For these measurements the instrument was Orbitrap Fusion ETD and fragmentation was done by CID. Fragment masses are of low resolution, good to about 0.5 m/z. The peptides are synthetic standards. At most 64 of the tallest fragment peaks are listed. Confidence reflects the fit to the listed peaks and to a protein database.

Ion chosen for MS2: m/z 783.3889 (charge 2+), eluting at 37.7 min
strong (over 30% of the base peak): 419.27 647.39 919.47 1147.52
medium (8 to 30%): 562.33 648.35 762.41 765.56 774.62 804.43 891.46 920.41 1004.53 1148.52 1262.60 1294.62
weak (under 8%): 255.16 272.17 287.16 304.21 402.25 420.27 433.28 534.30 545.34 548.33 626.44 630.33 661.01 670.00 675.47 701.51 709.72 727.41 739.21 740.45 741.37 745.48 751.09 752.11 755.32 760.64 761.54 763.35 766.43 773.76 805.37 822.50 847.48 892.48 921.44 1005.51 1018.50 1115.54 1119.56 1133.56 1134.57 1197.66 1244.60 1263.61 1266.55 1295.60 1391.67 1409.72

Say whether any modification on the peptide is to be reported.
No, none.

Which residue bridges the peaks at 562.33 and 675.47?
The distance between the peaks is 113.14, which fits the residue mass of leucine or isoleucine (L/I), 113.08.

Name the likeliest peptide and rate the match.
FREEIEDVEFPR (99%)

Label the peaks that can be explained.
y2 (272.17), y3 (419.27), y4 (548.33), y5 (647.39), y6 (762.41), y7 (891.46), y8 (1004.53), y9 (1133.56), y10 (1262.60), b2 (304.21), b3 (433.28), b4 (562.33), b5 (675.47), b6 (804.43), b7 (919.47), b8 (1018.50), b9 (1147.52), b10 (1294.62), b11 (1391.67), y2-NH3 (255.16), y3-NH3 (402.25), y5-NH3 (630.33), y6-NH3 (745.48), y9-H2O (1115.54), y10-H2O (1244.60), b2-NH3 (287.16), b4-NH3 (545.34), a4 (534.30), a9 (1119.56), precursor-H2O++ (774.62), y3 isotope (420.27), y5 isotope (648.35), y6 isotope (763.35), b6 isotope (805.37), y7 isotope (892.48), b7 isotope (920.41), y8 isotope (1005.51), y9 isotope (1134.57), b9 isotope (1148.52), y10 isotope (1263.61), b10 isotope (1295.60)